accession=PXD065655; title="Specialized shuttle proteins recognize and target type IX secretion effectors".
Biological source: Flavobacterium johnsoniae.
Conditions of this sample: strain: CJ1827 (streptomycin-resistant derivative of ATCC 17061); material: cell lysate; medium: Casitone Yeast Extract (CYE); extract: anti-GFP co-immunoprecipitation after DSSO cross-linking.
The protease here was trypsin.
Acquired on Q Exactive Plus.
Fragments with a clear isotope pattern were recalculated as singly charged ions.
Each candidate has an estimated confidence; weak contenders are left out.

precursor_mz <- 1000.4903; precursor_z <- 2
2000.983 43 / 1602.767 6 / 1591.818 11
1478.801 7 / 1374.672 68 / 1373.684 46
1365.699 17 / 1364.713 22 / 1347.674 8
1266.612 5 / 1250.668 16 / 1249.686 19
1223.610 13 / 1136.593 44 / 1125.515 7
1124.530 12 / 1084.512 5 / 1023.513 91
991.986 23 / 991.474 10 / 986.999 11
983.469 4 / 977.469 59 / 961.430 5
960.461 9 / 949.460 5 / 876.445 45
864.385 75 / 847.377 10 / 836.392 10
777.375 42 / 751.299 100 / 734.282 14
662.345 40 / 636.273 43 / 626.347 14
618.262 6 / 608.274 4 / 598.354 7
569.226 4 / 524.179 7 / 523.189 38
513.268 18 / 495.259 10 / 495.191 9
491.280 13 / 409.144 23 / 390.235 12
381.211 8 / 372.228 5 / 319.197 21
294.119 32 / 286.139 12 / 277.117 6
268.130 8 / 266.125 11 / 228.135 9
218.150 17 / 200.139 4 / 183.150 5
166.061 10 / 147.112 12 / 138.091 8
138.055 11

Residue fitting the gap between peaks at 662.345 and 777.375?
Here the gap is 115.030, a match for aspartate (D) with its residue mass of 115.027.

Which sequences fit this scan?
(fo)-HQDNLDLLFVDGNTATAK
Confidence: 90%

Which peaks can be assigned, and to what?
147.112 is y1 +K; 218.150 is y2 +A; 319.197 is y3 +T; 390.235 is y4 +A; 491.280 is y5 +T; 662.345 is y7 +GN; 777.375 is y8 +D; 876.445 is y9 +V; 1023.513 is y10 +F; 1136.593 is y11 +L; 1249.686 is y12 +L; 1364.713 is y13 +D; 1591.818 is y15 +NL; 166.061 is b1 +(fo)-H; 294.119 is b2 +Q; 409.144 is b3 +D; 523.189 is b4 +N; 636.273 is b5 +L; 751.299 is b6 +D; 864.385 is b7 +L; 977.469 is b8 +L; 1124.530 is b9 +F; 1223.610 is b10 +V; 200.139 is y2-H2O; 372.228 is y4-H2O; 1347.674 is y13-NH3; 618.262 is b5-H2O; 734.282 is b6-NH3; 266.125 is a2; 495.191 is a4; 608.274 is a5; 836.392 is a7; 991.474 is parent-H2O++; 991.986 is parent-NH3++; 228.135 is internal NL

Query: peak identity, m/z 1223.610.
Ion: b10. m/z: 1223.610. Corresponds to the first 10 residues (HQDNLDLLFV), charge 1+.

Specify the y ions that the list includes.
y1, y2, y3, y4, y5, y7, y8, y9, y10, y11, y12, y13 and y15.

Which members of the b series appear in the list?
b1, b2, b3, b4, b5, b6, b7, b8, b9 and b10.

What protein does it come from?
Dipeptidyl-peptidase-4 (SAMN05444388_101522, A0A1M5GQZ5), residues 295 to 312.